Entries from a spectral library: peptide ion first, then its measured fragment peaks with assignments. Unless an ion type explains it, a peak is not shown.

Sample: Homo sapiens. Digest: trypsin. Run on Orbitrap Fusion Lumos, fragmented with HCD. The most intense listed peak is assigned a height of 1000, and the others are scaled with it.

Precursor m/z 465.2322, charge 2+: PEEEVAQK
* 832.405 973 = y7+
* 815.386 138 = y7-NH3+
* 814.395 137 = y7-H2O+
* 703.362 860 = y6+
* 685.352 130 = y6-H2O+
* 655.294 188 = b6+
* 627.299 78 = a6+
* 584.257 287 = b5+
* 574.320 231 = y5+
* 566.246 38 = b5-H2O+
* 556.310 41 = y5-H2O+
* 556.262 95 = a5+
* 487.203 47 = internal-EEEV
* 485.188 443 = b4+
* 467.178 56 = b4-H2O+
* 457.193 48 = a4+
* 456.724 113 = precursor-NH3++
* 456.228 92 = precursor-H2O++
* 445.277 242 = y4+
* 429.198 79 = internal-EEVA
* 388.136 108 = internal-EEE
* 370.125 65 = internal-EEE-H2O
* 358.161 108 = internal-EEV
* 356.146 329 = b3+
* 346.209 465 = y3+
* 340.151 96 = internal-EEV-H2O
* 329.182 50 = y3-NH3+
* 328.151 59 = a3+
* 299.171 51 = internal-VAQ
* 275.172 245 = y2+
* 259.093 141 = internal-EE
* 258.145 313 = y2-NH3+
* 257.161 176 = y2-H2O+
* 241.082 62 = internal-EE-H2O
* 229.119 38 = internal-EV
* 227.103 708 = b2+
* 200.103 100 = internal-AQ
* 199.108 1000 = a2+
* 147.113 538 = y1+
* 130.086 334 = y1-NH3+
* 129.102 600 = y1-H2O+
* 102.055 88 = imm(E)
* 101.071 219 = imm(Q)
* 84.081 257 = imm(K-NH3)
* 84.044 172 = imm(E-H2O)
Reliability: firm, 99%

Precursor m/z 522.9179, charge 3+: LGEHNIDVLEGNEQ
* 991.521 306 = b9+
* 878.437 1000 = b8+
* 860.424 565 = b8-H2O+
* 779.368 656 = b7+
* 664.342 178 = b6+
* 551.260 164 = b5+
* 439.723 165 = b8++
* 437.214 143 = b4+
* 390.188 285 = b7++
* 301.115 142 = internal-EGN
* 283.104 199 = internal-EGN-H2O
* 258.109 208 = y2-H2O+
* 147.077 619 = y1+
* 143.118 173 = a2+
* 130.050 495 = y1-NH3+
* 110.071 215 = imm(H)
* 102.055 371 = imm(E)
Reliability: firm, 99%